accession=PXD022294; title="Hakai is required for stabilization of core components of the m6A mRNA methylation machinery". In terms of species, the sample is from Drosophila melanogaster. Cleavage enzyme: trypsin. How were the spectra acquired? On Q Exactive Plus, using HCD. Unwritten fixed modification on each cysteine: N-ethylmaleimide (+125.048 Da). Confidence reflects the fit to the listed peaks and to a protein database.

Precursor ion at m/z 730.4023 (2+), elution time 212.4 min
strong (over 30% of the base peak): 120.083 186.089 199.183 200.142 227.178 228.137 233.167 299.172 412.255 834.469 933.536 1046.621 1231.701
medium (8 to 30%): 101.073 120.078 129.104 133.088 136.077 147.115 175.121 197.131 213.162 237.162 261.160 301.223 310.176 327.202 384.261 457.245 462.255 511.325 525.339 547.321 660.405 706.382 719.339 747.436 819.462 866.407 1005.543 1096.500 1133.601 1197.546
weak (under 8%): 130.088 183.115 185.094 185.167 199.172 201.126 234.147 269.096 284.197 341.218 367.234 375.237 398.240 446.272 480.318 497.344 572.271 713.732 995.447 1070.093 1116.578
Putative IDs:
1. NLVQWIMISEVK, 99%
Modified residues: none | Molecular formula: C67H110N16O18S | Theoretical neutral mass: 1458.7905 Da | Bonds covered: 7 of 11 | Protein: Nuclear pore complex protein Nup205 (Nup205, Q8IQV9)
Fragment ions:
y1-NH3 130.088
y1 147.115
a2 200.142
b2 228.137
b3-NH3 310.176
b3 327.202
y4 462.255
y6 706.382
y7 819.462
y8 1005.543
y9-NH3 1116.578
y9 1133.601
Probable co-eluting peptide: LIGQIVSSITASLR [z=2] - b2 227.178, b3 284.197, y3 375.237, b4 412.255, y4 446.272, b5 525.339, y5 547.321, y6 660.405, y7 747.436, y8 834.469, y9 933.536, y10 1046.621, y12 1231.701